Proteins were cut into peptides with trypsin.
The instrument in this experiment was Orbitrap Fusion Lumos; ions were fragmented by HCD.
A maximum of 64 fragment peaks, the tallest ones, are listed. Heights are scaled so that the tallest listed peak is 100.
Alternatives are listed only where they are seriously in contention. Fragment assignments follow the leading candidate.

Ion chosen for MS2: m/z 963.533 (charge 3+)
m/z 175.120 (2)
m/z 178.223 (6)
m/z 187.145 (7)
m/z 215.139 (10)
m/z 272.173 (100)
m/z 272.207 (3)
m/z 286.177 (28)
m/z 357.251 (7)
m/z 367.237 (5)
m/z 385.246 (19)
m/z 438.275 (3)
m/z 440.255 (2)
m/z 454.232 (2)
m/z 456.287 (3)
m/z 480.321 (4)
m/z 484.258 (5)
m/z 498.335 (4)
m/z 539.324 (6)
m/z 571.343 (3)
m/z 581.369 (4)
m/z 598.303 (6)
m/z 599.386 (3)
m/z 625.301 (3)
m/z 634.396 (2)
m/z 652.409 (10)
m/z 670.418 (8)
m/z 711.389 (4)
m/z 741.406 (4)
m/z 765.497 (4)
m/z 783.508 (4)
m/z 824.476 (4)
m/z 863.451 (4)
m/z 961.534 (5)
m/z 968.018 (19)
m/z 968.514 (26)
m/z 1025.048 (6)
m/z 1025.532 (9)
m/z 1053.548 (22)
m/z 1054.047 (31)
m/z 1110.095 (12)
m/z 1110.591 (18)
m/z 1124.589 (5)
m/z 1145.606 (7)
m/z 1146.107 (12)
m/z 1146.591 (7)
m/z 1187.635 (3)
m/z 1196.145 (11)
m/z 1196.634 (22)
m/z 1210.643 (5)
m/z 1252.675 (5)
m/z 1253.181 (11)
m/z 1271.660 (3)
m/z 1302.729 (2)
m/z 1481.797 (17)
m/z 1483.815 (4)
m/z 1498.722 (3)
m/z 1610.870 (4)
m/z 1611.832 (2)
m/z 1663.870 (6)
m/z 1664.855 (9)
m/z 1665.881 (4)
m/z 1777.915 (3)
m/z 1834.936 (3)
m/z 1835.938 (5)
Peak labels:
m/z 175.120: y1
m/z 187.145: a2
m/z 215.139: b2
m/z 272.173: y2
m/z 286.177: b3
m/z 357.251: a4
m/z 367.237: b4-H2O
m/z 385.246: b4
m/z 438.275: int ILNP
m/z 454.232: int PINE
m/z 480.321: b5-H2O
m/z 484.258: y4
m/z 498.335: b5
m/z 581.369: b6-H2O
m/z 598.303: y5
m/z 599.386: b6
m/z 652.409: b7-H2O
m/z 670.418: b7
m/z 711.389: y6
m/z 741.406: y12²⁺
m/z 765.497: b8-H2O
m/z 783.508: b8
m/z 824.476: y7
m/z 961.534: y8
m/z 968.018: y16²⁺
m/z 968.514: y16²⁺ M+1
m/z 1025.048: y17²⁺
m/z 1053.548: y18²⁺
m/z 1054.047: y18²⁺ M+1
m/z 1110.095: y19²⁺
m/z 1110.591: y19²⁺ M+1
m/z 1124.589: y9
m/z 1145.606: y20²⁺
m/z 1146.107: y20²⁺ M+1
m/z 1187.635: y21-NH3²⁺
m/z 1196.145: y21²⁺
m/z 1252.675: y22²⁺
m/z 1253.181: y22²⁺ M+1
m/z 1271.660: y10
m/z 1481.797: y12
m/z 1610.870: y13
Possible sequences:
* TLAVITALGNPINEPLFYHILNPDPR (99%)
PTMs: none | Formula: C134H210N34O37 | Intensity explained: 80% | Order not shown by the fragments: T1-L2, P11-N13, P15-L16, P23-D24